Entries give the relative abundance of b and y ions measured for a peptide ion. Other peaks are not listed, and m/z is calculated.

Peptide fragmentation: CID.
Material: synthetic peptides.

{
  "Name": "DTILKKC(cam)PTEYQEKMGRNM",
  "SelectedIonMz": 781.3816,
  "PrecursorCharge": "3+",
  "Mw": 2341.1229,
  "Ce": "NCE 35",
  "ions": [[742.337,999,"y12++"],[886.400,595,"y14++"],[736.359,510,"y6"],[950.447,425,"y15++"],[699.440,383,"b6"],[822.352,383,"y13++"],[739.371,340,"b12++"],[608.264,298,"y5"],[956.523,298,"b8"],[675.342,255,"b11++"],[578.766,234,"y9++"],[865.402,191,"y7"],[477.224,149,"y4"],[571.345,149,"b5"],[1006.989,149,"y16++"],[1040.022,149,"b17++"],[1186.614,128,"b10"],[529.289,106,"b9++"],[593.810,106,"b10++"],[643.287,106,"y10++"],[859.471,106,"b7"],[1156.524,106,"y9"],[330.166,85,"b3"],[443.250,85,"b4"],[933.460,85,"b15++"],[961.971,85,"b16++"],[1057.571,85,"b9"],[1063.531,85,"y17++"],[803.893,64,"b13++"],[867.940,64,"b14++"],[993.460,64,"y8"],[1285.566,64,"y10"],[368.683,42,"y6++"],[478.765,42,"b8++"],[497.234,42,"y8++"],[1349.677,42,"b11"],[420.202,21,"y3"],[433.205,21,"y7++"],[1114.055,21,"y18++"],[1483.667,21,"y12"]]
}

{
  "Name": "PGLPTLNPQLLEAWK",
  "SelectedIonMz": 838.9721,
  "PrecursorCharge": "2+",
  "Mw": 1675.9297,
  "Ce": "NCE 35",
  "ions": [[705.393,999,"y12++"],[984.551,919,"y8"],[1098.594,500,"y9"],[1409.779,380,"y12"],[693.393,210,"b7"],[579.350,140,"b6"],[761.935,140,"y13++"],[533.272,110,"y4"],[1211.678,110,"y10"],[646.356,90,"y5"],[404.229,70,"y3"],[790.446,70,"b8"],[1312.726,70,"y11"],[1344.752,70,"b13"],[759.440,60,"y6"],[1144.672,60,"b11"],[1273.715,60,"b12"],[1031.588,50,"b10"],[268.166,40,"b3"],[333.192,40,"y2"],[887.499,40,"y7"],[1530.832,40,"b14"],[466.266,30,"b5"],[656.867,30,"y11++"],[365.218,20,"b4"],[444.253,20,"y7++"],[492.779,20,"y8++"],[606.343,20,"y10++"],[918.504,20,"b9"]]
}

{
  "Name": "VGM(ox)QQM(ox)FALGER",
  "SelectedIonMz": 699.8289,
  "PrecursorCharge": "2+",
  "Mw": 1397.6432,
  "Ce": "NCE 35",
  "ions": [[361.183,999,"y3"],[474.267,709,"y4"],[621.784,599,"y10++"],[1038.475,559,"b9"],[839.408,529,"y7"],[545.304,509,"y5"],[692.373,480,"y6"],[967.467,390,"y8"],[1095.525,350,"y9"],[650.295,320,"y11++"],[925.391,260,"b8"],[1224.539,160,"b11"],[304.162,140,"y2"],[854.354,140,"b7"],[560.250,120,"b5"],[432.191,100,"b4"],[548.266,60,"y9++"],[707.285,20,"b6"],[484.237,10,"y8++"]]
}

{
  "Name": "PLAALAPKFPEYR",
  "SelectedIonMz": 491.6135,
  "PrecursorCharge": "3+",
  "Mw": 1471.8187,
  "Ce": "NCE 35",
  "ions": [[631.848,999,"y11++"],[688.390,270,"y12++"],[338.182,200,"y2"],[467.225,160,"y3"],[564.278,160,"y4"],[468.751,120,"y7++"],[568.329,110,"b11++"],[596.330,100,"y10++"],[211.144,80,"b2"],[537.340,80,"b6"],[282.181,70,"b3"],[560.811,70,"y9++"],[711.346,70,"y5"],[466.302,50,"b5"],[504.269,50,"y8++"],[353.218,40,"b4"],[356.177,40,"y5++"],[455.281,40,"b9++"],[936.494,30,"y7"],[762.487,20,"b8"],[282.642,10,"y4++"],[634.392,10,"b7"]]
}

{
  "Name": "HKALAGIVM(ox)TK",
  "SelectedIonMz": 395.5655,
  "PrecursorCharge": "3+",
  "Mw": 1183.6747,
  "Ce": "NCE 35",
  "ions": [[494.264,999,"y4"],[346.216,540,"b7++"],[332.689,398,"y6++"],[524.315,326,"y10++"],[664.370,296,"y6"],[519.792,275,"b10++"],[261.163,204,"b5++"],[521.319,184,"b5"],[337.198,173,"b3"],[368.207,163,"y7++"],[304.178,133,"y5++"],[578.341,133,"b6"],[450.282,102,"b4"],[607.348,102,"y5"],[248.160,92,"y2"],[147.113,82,"y1"],[691.425,61,"b7"],[266.161,51,"b2"],[169.103,41,"b3++"],[460.268,41,"y9++"],[225.645,31,"b4++"],[289.674,31,"b6++"],[469.268,31,"b9++"],[735.407,31,"y7"],[424.749,20,"y8++"]]
}

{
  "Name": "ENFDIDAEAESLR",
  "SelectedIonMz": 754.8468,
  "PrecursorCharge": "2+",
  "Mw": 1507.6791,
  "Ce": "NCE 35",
  "ions": [[890.421,999,"y8"],[575.315,360,"y5"],[704.357,300,"y6"],[775.394,270,"y7"],[1118.532,200,"y10"],[1003.505,190,"y9"],[619.272,170,"b5"],[375.235,160,"y3"],[504.278,160,"y4"],[1265.601,90,"y11"],[734.299,80,"b6"],[633.304,70,"y11++"],[934.379,70,"b8"],[1134.459,60,"b10"],[805.336,50,"b7"],[1005.416,50,"b9"],[506.188,40,"b4"],[288.203,30,"y2"],[690.326,30,"y12++"],[1334.575,30,"b12"],[244.093,20,"b2"],[391.161,20,"b3"],[559.770,10,"y10++"],[1221.491,10,"b11"]]
}

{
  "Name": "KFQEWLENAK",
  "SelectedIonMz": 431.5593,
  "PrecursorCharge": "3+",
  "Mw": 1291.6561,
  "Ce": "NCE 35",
  "ions": [[461.235,999,"y4"],[360.179,969,"b5++"],[574.320,779,"y5"],[416.721,689,"b6++"],[533.272,270,"b4"],[719.351,260,"b5"],[287.663,250,"y5++"],[380.703,200,"y6++"],[404.229,130,"b3"],[332.193,80,"y3"],[445.224,70,"y7++"],[276.171,40,"b2"],[481.243,40,"b7++"],[760.399,40,"y6"],[231.121,30,"y4++"],[267.140,30,"b4++"],[509.254,30,"y8++"],[538.264,30,"b8++"],[832.435,30,"b6"],[147.113,20,"y1"],[218.150,20,"y2"],[573.783,20,"b9++"],[582.788,10,"y9++"]]
}